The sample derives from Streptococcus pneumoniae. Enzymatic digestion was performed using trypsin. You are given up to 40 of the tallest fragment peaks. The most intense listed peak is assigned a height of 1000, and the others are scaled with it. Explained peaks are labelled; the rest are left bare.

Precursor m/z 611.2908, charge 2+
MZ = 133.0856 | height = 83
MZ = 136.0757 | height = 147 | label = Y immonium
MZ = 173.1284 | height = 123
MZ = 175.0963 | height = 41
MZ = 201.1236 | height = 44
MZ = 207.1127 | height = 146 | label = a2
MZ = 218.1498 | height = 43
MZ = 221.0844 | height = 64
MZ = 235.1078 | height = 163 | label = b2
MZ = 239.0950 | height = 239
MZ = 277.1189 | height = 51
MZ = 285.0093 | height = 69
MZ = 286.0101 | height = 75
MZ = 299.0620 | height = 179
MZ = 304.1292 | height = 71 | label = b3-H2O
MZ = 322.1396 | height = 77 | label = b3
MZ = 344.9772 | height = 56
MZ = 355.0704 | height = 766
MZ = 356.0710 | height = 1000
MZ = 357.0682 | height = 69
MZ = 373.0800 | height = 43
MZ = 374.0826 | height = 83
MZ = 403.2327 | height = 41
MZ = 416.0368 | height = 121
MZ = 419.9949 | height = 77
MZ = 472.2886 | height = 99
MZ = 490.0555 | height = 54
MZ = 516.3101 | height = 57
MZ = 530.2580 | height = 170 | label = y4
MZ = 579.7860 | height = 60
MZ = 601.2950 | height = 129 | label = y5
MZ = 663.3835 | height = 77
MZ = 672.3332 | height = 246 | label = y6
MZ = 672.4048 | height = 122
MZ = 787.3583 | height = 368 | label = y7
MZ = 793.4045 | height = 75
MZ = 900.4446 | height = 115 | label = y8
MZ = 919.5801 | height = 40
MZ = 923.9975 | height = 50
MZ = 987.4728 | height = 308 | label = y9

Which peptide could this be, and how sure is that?
YASIDAAPEER
Estimated confidence: 99%
Lower-ranked matches: -

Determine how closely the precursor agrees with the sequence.
Calculated m/z: 611.2909; error: -0.2 ppm.

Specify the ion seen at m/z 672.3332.
Assignment for m/z 672.3332: y6, i.e. the last 6 residues (AAPEER), charge 1+.